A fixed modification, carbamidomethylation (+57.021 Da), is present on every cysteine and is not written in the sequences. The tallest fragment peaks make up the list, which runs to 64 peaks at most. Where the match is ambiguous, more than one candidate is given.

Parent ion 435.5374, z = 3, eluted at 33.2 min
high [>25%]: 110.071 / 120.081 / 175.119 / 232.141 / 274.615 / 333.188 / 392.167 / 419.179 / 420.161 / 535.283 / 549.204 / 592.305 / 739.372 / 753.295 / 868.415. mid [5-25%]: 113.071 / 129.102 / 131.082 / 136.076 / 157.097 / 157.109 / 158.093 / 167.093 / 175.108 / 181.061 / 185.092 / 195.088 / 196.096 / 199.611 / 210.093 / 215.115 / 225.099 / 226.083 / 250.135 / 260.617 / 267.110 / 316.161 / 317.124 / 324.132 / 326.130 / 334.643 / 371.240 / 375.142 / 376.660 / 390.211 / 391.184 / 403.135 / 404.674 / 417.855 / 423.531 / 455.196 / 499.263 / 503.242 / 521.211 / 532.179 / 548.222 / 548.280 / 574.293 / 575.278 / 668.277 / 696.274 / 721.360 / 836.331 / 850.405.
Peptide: QNGHEFGTTTGR
ID confidence: 0.99
Mods: none
Molecular formula: C53H81N19O20
Theoretical neutral mass: 1303.5905 Da
Precursor error: -0.1 ppm
Share of listed intensity explained: 70%
Cleavages seen: 8 of 11
Precursor neutral mass: 1303.590 Da
Ions assigned:
* 120.08 = F immonium
* 333.19 = y3
* 592.31 = y6
* 549.20 = b5-NH3
* 739.37 = y7
* 175.12 = y1
* 232.14 = y2
* 420.16 = b4-NH3
* 535.28 = y5
* 110.07 = H immonium
* 753.30 = b7-NH3
* 419.18 = b4-H2O
* 274.62 = b5-H2O++
* 868.42 = y8
* 696.27 = b6-NH3
* 574.29 = y6-H2O
* 548.22 = b5-H2O
* 226.08 = b2-NH3
* 195.09 = internal GH
* 158.09 = y1-NH3
* 316.16 = y3-NH3
* 210.09 = b4-H2O++
* 575.28 = y6-NH3
* 721.36 = y7-H2O
* 215.12 = a2
* 324.13 = internal GHE
* 850.41 = y8-H2O
* 376.66 = b7-H2O++
* 267.11 = internal HE
* 503.24 = y9++
* 157.11 = y1-H2O
* 167.09 = internal GH-CO
* 225.10 = b2-H2O

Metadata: Proteins were cut into peptides with trypsin. Instrument = Orbitrap Exploris 480; fragmentation = HCD.